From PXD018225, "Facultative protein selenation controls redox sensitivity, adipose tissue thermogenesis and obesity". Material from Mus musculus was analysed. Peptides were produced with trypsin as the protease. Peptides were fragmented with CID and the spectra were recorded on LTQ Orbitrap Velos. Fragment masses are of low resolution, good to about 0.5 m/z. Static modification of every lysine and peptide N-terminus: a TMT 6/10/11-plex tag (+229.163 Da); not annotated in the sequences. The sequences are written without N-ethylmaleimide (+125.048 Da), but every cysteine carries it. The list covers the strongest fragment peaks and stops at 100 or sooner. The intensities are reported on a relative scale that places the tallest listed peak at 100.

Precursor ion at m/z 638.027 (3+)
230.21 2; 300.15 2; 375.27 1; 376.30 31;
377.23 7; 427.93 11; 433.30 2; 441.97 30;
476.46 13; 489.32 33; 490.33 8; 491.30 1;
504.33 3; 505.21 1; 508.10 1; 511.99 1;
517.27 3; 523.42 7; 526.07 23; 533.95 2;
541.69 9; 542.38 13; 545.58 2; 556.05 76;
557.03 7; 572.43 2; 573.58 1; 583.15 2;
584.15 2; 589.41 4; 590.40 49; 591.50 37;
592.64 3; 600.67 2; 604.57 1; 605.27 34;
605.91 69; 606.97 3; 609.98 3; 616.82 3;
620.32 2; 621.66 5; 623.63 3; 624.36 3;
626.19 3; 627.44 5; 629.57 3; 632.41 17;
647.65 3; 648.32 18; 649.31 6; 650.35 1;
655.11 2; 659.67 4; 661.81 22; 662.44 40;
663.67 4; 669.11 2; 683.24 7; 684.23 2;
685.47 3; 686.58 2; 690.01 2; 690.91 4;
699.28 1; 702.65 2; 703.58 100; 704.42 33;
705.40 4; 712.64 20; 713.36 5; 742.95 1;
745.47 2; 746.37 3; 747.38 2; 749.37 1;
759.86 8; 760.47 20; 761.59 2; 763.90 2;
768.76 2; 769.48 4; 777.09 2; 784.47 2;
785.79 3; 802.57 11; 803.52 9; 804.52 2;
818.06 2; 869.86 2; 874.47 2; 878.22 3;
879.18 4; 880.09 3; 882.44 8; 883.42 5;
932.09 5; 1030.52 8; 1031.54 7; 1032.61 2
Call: WTMPHCVLTLK
Assignment confidence: 0.99
Molecular formula: C83[13C]8H144N18[15N]2O20S2
Explained intensity: 54%
From protein: Lysophospholipid acyltransferase 5 (Lpcat3, Q91V01)
Position in protein: 141-151
Species: Mus musculus
Measured neutral mass: 1911.059 Da
Fragment matches: [(376.30, "y1"), (489.32, "y2"), (590.40, "y3"), (703.58, "y4"), (802.57, "y5"), (1030.52, "y6"), (517.27, "b2"), (648.32, "b3"), (745.47, "b4"), (882.44, "b5"), (441.97, "b5^2"), (556.05, "b6^2"), (605.27, "b7^2"), (661.81, "b8^2"), (712.64, "b9^2"), (572.43, "y3-H2O"), (685.47, "y4-H2O"), (759.86, "b10-H2O^2"), (377.23, "y1 M+1"), (490.33, "y2 M+1"), (649.31, "b3 M+1"), (704.42, "y4 M+1"), (883.42, "b5 M+1")]